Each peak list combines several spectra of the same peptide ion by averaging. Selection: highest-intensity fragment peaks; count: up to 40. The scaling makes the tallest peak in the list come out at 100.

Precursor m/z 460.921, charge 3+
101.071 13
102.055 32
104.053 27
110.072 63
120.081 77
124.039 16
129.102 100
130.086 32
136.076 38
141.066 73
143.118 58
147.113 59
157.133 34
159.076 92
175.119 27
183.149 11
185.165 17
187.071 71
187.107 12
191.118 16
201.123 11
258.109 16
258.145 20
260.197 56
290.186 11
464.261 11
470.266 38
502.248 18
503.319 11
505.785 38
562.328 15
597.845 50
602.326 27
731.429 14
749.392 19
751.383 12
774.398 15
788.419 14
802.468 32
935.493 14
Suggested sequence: GEAIAHALDKDLK - 99%
Modifications: none
Molecular formula: C60H101N17O20
Calculated mass: 1379.7409 Da
Bond coverage: 9 of 12
Source protein: 4-hydroxy-tetrahydrodipicolinate reductase (dapB, P04036)
Taxon: Escherichia coli
Stretches of unproven order: G1-E2, L8-D9, K10-D11
Annotation: 102.055 = imm(E); 110.072 = imm(H); 129.102 = y1-H2O; 130.086 = y1-NH3; 147.113 = y1; 159.076 = a2; 187.071 = b2; 258.109 = b3; 260.197 = y2; 470.266 = y8++; 503.319 = y4; 505.785 = y9++; 562.328 = y10++; 597.845 = y11++; 731.429 = y6; 802.468 = y7

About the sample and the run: The biological source of the sample is Escherichia coli. The spectra were recorded with HCD fragmentation.